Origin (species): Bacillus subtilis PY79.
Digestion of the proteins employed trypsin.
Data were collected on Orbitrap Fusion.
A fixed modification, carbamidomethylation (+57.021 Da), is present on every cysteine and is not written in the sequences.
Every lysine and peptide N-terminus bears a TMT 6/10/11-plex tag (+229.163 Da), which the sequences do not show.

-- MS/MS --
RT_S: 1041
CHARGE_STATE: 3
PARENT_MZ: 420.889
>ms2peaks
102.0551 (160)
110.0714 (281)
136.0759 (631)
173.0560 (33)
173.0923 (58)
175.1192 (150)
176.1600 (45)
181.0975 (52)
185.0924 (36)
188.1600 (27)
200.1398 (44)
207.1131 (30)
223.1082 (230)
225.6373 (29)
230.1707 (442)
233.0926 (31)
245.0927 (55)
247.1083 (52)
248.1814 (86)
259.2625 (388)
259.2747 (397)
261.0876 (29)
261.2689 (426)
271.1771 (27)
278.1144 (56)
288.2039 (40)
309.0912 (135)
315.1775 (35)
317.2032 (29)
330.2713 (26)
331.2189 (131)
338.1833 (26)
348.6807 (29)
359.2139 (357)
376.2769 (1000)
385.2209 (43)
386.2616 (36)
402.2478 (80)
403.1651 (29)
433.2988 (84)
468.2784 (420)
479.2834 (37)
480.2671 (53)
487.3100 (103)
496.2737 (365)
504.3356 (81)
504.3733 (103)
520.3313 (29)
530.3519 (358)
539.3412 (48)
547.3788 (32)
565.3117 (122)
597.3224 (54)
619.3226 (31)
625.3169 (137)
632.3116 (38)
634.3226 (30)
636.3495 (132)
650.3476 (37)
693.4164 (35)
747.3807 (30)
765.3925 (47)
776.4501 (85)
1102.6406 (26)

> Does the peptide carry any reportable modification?
No reportable modification.

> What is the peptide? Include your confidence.
EHEAYNIR 99%

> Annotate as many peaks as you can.
102.0551 is Imm-E, 110.0714 is Imm-H, 136.0759 is Imm-Y, 175.1192 is y1, 230.1707 is cleaved tag, 271.1771 is y2-NH3, 288.2039 is y2, 331.2189 is a1, 348.6807 is b4++, 359.2139 is b1, 385.2209 is y3-NH3, 402.2478 is y3, 468.2784 is a2, 496.2737 is b2, 565.3117 is y4, 597.3224 is a3, 619.3226 is y5-NH3, 625.3169 is b3, 636.3495 is y5, 747.3807 is y6-H2O, 765.3925 is y6

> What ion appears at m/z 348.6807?
Peak m/z 348.6807 -> b4++: the first 4 residues (EHEA), charge 2+.

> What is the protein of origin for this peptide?
Regulatory protein RapF (rapF, P71002), residues 173 to 180.

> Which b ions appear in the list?
b1, b2, b3 and b4.